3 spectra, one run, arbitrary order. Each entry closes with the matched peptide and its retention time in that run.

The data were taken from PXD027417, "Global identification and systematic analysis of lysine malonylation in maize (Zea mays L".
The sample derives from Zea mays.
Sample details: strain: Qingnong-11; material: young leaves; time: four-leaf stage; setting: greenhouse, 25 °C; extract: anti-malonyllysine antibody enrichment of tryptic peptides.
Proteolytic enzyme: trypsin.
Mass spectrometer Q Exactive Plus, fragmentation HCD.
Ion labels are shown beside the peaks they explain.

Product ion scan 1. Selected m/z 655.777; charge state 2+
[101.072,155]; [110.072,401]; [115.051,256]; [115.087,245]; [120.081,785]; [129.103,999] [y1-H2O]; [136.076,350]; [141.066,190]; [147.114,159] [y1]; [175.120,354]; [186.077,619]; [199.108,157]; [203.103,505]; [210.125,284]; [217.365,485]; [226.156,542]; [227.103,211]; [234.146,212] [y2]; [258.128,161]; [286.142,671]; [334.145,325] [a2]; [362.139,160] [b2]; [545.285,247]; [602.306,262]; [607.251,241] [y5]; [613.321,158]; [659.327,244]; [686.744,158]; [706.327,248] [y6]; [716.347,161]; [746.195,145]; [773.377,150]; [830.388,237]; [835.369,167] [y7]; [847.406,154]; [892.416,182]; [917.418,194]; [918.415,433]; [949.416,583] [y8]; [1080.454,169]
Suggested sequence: K[Malonyl]M[Oxidation]NEVDEESK
Estimated probability: 0.99
Other candidates: n/a
Recorded at 8.6 min

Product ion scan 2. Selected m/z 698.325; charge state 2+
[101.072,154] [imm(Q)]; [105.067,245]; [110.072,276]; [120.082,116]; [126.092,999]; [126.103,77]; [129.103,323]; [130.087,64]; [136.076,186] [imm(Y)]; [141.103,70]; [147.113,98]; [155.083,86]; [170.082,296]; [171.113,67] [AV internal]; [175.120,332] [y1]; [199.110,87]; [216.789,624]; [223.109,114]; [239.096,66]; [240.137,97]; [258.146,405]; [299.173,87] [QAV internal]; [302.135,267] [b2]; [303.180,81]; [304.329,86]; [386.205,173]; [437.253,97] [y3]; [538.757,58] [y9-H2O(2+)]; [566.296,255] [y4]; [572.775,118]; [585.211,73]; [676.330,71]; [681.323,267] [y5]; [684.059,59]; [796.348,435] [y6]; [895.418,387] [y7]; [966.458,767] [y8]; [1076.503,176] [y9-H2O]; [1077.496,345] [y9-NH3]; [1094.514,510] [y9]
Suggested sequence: SK[Malonyl]QAVDDEYVR
Estimated probability: 0.99
Other candidates: n/a
Recorded at 12.0 min

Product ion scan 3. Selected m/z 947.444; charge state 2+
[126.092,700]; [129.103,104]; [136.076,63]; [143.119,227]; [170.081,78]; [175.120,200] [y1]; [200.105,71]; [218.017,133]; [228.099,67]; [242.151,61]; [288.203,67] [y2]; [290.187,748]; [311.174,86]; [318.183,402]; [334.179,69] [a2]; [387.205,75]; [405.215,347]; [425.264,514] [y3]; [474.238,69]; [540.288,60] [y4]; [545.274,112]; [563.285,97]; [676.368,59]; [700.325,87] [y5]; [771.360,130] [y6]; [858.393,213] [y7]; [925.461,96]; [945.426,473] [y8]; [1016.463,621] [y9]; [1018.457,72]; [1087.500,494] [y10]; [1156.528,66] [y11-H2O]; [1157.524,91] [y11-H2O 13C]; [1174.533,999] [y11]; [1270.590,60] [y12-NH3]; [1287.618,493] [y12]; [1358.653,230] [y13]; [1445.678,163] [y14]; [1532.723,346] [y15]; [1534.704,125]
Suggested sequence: K[Malonyl]FSSALSAASSAC[Carbamidomethyl]DHIR
Estimated probability: 0.99
Other candidates: n/a
Recorded at 20.2 min